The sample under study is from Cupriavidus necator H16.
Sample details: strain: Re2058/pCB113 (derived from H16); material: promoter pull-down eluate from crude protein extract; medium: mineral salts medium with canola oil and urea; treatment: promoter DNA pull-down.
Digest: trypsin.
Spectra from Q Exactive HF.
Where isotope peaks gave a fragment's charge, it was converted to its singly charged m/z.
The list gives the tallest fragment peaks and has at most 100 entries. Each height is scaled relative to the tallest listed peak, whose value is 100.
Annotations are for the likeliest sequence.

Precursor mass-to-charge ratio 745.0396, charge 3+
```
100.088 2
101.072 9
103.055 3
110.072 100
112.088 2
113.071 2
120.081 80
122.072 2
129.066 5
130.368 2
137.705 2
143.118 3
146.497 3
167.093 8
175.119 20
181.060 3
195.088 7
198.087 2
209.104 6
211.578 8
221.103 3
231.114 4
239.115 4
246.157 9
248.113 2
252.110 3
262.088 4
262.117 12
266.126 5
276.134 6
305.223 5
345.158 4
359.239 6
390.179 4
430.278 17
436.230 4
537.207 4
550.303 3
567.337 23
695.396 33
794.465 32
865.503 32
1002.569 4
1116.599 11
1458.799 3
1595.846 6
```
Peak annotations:
  175.12 y1 +R
  246.16 y2 +A
  359.24 y3 +I
  430.28 y4 +A
  567.34 y5 +H
  695.40 y6 +Q
  794.47 y7 +V
  865.50 y8 +A
  1002.57 y9 +H
  1116.60 y11 +GG
  1458.80 y15
  1595.85 y16 +H
  129.07 b2 +GA
  276.13 b3 +F
  390.18 b4 +N
  537.21 b5 +M[Oxidation]
  550.30 y5-NH3
  101.07 a2
  167.09 int(HG-CO)
  195.09 int(HG)
  209.10 int(HA)
  221.10 int(TH-H2O)
  239.12 int(TH)
  252.11 int(GGH)
  262.09 int(NM[Oxidation])
  262.12 int(FN)
  266.13 int(QH)
  436.23 int(HAVQ)
  110.07 immonium H
  112.09 immonium R-NH3
  120.08 immonium F
Top candidate: GAFNM[Oxidation]THGATLGGHAVQHAIAR [99%]
Elemental formula: C95H149N33O28S | Calculated mass: 2232.0971 Da | Mass error: -0.0 ppm | Share of listed intensity explained: 91% | Measured neutral mass: 2232.097 Da | Residues whose order the peaks leave open: G1-A2, G8-L11